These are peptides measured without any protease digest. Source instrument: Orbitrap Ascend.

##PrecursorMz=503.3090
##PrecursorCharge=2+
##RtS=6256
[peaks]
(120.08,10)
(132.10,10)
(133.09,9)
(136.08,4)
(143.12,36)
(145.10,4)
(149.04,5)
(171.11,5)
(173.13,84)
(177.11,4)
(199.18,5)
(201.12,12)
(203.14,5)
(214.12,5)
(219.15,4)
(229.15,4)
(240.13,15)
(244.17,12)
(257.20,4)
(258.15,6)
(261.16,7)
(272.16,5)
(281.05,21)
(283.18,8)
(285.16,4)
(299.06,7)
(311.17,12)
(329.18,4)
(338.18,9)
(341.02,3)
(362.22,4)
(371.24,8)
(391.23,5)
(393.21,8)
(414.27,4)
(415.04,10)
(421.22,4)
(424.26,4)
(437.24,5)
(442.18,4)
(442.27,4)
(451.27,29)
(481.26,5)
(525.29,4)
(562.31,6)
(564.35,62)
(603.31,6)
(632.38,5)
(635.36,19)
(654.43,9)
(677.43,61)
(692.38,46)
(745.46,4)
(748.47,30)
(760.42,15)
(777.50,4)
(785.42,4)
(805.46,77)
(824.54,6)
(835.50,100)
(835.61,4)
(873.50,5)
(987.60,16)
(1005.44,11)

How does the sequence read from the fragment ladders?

Precursor m/z 503.3090, charge 2+, neutral mass 1004.603 Da.

Stepping through the y ions from the C-terminus, beginning from water plus a proton (19.018):
y2 338.18: +319.16 = a gap consistent with R + Y
y3 451.27: +113.09 = L/I
y4 564.35: +113.08 = L/I
y5 677.43: +113.08 = L/I
y6 748.47: +71.04 = A
y7 835.50: +87.03 = S
Remaining mass between the last y ion and MH+: 170.11 = a gap consistent with A + V, or G + L/I

b series, N-terminal residue first, counted from a proton (1.007):
b2 171.11: +170.10 = a gap consistent with A + V, or G + L/I
b3 258.15: +87.04 = S
b4 329.18: +71.03 = A
b5 442.27: +113.09 = L/I
b 824.54: +382.27 = a gap, left open
The gap from the last b ion to the whole peptide (MH+, less water) is 163.06, which corresponds to Y

From b 824.54, y 338.18 and the neutral mass: 156.10 = R

Combined: [gap 170.10]SALLLRY. These steps give only the mass of each gap. I and L are not distinguished.

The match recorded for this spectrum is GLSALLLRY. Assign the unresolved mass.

GL weighs 170.106, for the gap of 170.10.
The peptide's calculated mass is 1004.602 Da.

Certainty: very strong
Annotated peaks: imm Y 136.08 | a2 143.12 | b2 171.11 | int(LS-CO) 173.13 | int(LS) 201.12 | b3-H2O 240.13 | b3 258.15 | int(LSA) 272.16 | b4-H2O 311.17 | b4 329.18 | y2 338.18 | a5 414.27 | b5-H2O 424.26 | b5 442.27 | y3 451.27 | y4 564.35 | y5 677.43 | y6 748.47 | b8 824.54 | y7 835.50